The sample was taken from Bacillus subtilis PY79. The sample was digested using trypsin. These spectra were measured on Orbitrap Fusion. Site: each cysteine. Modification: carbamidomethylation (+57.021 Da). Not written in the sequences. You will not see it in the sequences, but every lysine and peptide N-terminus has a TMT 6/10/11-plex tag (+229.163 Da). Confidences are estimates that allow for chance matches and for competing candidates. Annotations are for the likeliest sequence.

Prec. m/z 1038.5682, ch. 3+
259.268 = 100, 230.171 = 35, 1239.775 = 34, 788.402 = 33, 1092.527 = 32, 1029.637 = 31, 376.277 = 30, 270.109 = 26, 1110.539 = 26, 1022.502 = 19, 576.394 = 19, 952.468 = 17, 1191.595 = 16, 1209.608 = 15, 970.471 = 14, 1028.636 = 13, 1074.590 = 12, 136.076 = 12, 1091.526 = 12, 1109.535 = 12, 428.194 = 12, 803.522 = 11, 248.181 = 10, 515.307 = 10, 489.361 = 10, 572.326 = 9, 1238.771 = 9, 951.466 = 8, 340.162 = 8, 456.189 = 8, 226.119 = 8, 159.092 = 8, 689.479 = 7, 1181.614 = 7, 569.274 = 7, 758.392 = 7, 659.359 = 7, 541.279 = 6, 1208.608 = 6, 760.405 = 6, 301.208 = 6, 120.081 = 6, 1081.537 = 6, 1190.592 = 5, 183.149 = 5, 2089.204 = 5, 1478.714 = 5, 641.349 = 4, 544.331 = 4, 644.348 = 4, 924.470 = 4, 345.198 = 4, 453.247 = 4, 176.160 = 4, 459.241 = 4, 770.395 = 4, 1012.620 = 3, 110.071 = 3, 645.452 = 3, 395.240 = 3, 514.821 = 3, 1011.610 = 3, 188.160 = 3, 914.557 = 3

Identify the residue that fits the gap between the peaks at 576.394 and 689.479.
The difference is 113.085, which corresponds to leucine or isoleucine (L/I), residue mass 113.084.

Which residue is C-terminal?
Lysine, symbol K.

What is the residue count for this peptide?
25 residues.

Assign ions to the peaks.
376.277 (y1 +K) | 489.361 (y2 +L) | 576.394 (y3 +S) | 689.479 (y4 +L) | 803.522 (y5 +N) | 1028.636 (y7 +PQ) | 514.821 (y7^2) | 1238.771 (y9 +PL) | 345.198 (b1 +D) | 459.241 (b3 +GG) | 572.326 (b4 +L) | 659.359 (b5 +S) | 788.402 (b6 +E) | 951.466 (b7 +Y) | 1022.502 (b8 +A) | 1109.535 (b9 +S) | 1208.608 (b10 +V) | 914.557 (y6-NH3) | 1011.610 (y7-NH3) | 641.349 (b5-H2O) | 770.395 (b6-H2O) | 1091.526 (b9-H2O) | 1190.592 (b10-H2O) | 544.331 (a4) | 760.405 (a6) | 1081.537 (a9) | 270.109 (PGD internal) | 340.162 (PQN internal) | 453.247 (LPQN internal) | 456.189 (PGDW internal) | 569.274 (PGDWL internal) | 136.076 (Y immonium) | 159.092 (W immonium) | 230.171 (intact tag) | 1012.620 (y7-NH3 isotope)

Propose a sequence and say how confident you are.
DGGLSEYASVPGDWLVPLPQNLSLK
Chance of being right: 99%
Next best: nothing close

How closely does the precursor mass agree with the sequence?
Calculated m/z: 1038.5690; error: -0.7 ppm.

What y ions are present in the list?
y1, y2, y3, y4, y5, y7 and y9.

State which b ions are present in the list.
b1, b3, b4, b5, b6, b7, b8, b9 and b10.

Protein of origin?
Putative quinone oxidoreductase YhfP (yhfP, O07615), residues 99 to 123.